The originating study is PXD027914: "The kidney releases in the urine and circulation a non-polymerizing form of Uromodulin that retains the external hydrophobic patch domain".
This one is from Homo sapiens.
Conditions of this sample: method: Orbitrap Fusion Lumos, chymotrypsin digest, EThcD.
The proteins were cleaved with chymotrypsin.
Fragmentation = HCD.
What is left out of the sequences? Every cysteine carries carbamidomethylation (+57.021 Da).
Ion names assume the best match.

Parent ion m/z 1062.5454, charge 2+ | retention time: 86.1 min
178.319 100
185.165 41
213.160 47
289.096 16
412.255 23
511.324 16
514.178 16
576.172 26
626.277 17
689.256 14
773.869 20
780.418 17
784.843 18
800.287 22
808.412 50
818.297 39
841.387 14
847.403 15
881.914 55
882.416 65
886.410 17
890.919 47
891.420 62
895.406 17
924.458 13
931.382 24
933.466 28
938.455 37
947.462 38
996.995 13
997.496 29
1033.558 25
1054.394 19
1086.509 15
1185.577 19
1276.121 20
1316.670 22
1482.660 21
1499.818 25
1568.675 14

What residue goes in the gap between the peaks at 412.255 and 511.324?
Difference 99.069, in line with valine (V) (residue mass 99.068).

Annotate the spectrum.
y12 1316.670
b2 213.160
b4 412.255
b5 511.324
b7 808.412
b9 1033.558
b14²⁺ 773.869
b15²⁺ 847.403
b16²⁺ 890.919
b17²⁺ 947.462
b18²⁺ 996.995
b16-H2O²⁺ 881.914
b17-H2O²⁺ 938.455
a2 185.165
a7 780.418
internal PGDED 514.178
b16-H2O²⁺ isotope 882.416
b16²⁺ isotope 891.420
b18²⁺ isotope 997.496

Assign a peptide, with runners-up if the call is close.
VLAQVCHPKPGDEDFSIVL
Estimated confidence: firm, 99%